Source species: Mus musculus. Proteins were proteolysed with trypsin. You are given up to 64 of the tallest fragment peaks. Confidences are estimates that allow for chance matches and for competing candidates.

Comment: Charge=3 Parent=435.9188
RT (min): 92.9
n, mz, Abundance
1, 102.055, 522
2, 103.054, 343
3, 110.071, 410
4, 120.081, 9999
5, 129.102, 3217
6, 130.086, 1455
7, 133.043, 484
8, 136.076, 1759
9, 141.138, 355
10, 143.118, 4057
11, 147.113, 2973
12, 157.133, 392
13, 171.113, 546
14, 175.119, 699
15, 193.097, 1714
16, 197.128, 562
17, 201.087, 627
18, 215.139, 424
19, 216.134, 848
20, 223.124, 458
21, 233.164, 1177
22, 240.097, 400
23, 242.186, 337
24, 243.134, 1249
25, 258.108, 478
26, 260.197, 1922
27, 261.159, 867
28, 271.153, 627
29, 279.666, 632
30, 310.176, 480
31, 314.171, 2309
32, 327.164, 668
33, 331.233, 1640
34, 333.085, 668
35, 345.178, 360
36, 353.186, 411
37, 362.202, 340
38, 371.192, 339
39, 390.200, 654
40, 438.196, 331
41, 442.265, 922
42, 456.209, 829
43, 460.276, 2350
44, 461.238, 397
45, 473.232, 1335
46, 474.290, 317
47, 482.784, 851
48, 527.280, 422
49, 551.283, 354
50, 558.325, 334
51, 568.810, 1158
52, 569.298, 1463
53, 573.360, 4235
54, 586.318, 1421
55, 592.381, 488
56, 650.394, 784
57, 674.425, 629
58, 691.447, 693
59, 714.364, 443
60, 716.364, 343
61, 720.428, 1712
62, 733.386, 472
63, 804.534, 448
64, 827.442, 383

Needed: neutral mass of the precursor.
The value is 1304.735 Da, the product of (m/z − 1.00728) and 3.

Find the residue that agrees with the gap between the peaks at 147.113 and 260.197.
The residue matching the gap of 113.084 is leucine or isoleucine (L/I), residue mass 113.084.

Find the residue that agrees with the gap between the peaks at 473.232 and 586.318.
A residue mass of 113.084, that of leucine or isoleucine (L/I), matches the observed gap of 113.086.

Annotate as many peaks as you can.
147.113 is y1; 260.197 is y2; 331.233 is y3; 460.276 is y4; 573.360 is y5; 720.428 is y6; 216.134 is b2; 345.178 is b3; 473.232 is b4; 586.318 is b5; 733.386 is b6; 129.102 is y1-H2O; 130.086 is y1-NH3; 242.186 is y2-H2O; 442.265 is y4-H2O; 327.164 is b3-H2O; 456.209 is b4-NH3; 569.298 is b5-NH3; 716.364 is b6-NH3; 558.325 is a5; 201.087 is int. EA; 215.139 is int. LE-CO; 233.164 is int. LF-CO; 240.097 is int. EQ-H2O; 243.134 is int. LE; 258.108 is int. EQ; 261.159 is int. LF; 314.171 is int. LEA; 371.192 is int. EQL; 390.200 is int. FLE; 461.238 is int. FLEA; 102.055 is Imm-E; 120.081 is Imm-F

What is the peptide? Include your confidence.
SKEQLFLEALK (99%)

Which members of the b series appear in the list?
b2, b3, b4, b5 and b6.